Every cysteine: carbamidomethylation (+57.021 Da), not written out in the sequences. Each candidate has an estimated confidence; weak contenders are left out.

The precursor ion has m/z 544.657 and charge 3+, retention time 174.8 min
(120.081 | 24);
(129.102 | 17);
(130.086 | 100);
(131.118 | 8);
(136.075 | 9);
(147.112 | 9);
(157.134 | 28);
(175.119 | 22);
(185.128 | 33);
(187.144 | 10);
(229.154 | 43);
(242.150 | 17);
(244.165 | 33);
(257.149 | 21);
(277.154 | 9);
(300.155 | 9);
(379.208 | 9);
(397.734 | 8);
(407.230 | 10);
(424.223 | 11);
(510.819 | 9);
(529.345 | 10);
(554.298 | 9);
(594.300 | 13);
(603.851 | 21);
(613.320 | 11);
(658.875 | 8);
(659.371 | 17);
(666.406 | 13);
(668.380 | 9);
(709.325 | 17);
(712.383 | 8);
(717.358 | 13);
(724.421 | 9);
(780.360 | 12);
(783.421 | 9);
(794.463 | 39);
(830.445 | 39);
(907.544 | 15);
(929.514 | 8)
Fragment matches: y1 +R 175.119, y5 529.345, y6 +H 666.406, y8 +GA 794.463, y8 2+ 397.734, y9 +L 907.544, y10 2+ +L 510.819, y12 2+ +AD 603.851, y14 2+ +LQ 724.421, b2 +IA 185.128, y13-H2O 2+ 658.875, y13-NH3 2+ 659.371, a2 157.134, int(LGA) 242.150, int(ADL) 300.155, int(LGAH) 379.208
Possible identities:
#1 IALQADLLGAHALGIR: almost certain, 99%
Mods: none | Bonds covered: 8 of 15 | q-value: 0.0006

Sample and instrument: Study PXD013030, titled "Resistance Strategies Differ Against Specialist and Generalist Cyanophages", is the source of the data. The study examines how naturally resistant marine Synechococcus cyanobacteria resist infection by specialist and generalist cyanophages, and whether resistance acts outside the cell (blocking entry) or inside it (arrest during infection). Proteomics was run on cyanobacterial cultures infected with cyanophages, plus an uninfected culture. Sample details: organism: Synechococcus; treatment: cyanophage infection. Enzyme used for proteolysis: trypsin. The mass spectrometer used was Q Exactive, with HCD as the fragmentation method.